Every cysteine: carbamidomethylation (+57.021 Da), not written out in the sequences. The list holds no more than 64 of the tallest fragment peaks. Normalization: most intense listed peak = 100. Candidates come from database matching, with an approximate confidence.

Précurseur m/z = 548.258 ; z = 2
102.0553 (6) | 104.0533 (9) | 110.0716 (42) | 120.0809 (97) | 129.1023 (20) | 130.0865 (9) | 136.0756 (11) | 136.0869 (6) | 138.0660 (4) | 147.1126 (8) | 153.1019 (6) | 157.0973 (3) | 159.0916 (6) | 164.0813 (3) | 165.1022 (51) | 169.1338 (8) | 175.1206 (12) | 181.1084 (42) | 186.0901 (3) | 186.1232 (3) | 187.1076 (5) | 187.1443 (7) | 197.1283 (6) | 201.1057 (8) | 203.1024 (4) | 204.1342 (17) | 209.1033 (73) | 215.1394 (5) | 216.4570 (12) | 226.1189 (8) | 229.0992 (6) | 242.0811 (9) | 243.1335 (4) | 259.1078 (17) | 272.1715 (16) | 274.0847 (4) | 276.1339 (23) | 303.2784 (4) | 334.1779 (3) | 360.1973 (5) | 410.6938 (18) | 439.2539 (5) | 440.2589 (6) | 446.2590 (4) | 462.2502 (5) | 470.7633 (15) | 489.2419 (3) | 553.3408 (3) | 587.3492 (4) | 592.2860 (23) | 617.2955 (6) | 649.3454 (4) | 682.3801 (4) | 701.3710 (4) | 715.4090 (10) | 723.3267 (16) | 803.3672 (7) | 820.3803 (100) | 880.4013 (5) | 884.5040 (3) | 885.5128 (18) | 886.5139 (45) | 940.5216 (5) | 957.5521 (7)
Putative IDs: {"FQPMGTVCR": "99%"}
Explained intensity: 35%
Protein match: Disintegrin and metalloproteinase domain-containing protein 22 (ADAM22, Q9P0K1)
Residues: 496-504
Organism: Homo sapiens
Neutral mass: 1094.501 Da
Marked peaks:
104.0533	imm. M
120.0809	imm. F
175.1206	y1
259.1078	b2-NH3
276.1339	b2
410.6938	y7++
592.2860	y5
723.3267	y6
820.3803	y7

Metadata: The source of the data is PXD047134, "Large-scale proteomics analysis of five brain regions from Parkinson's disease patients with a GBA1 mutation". The biological source of the sample is Homo sapiens. Recorded for this sample: material: brain tissue; clinical group: control. The proteins were cleaved with trypsin. How were the spectra acquired? On Q Exactive HF, using HCD.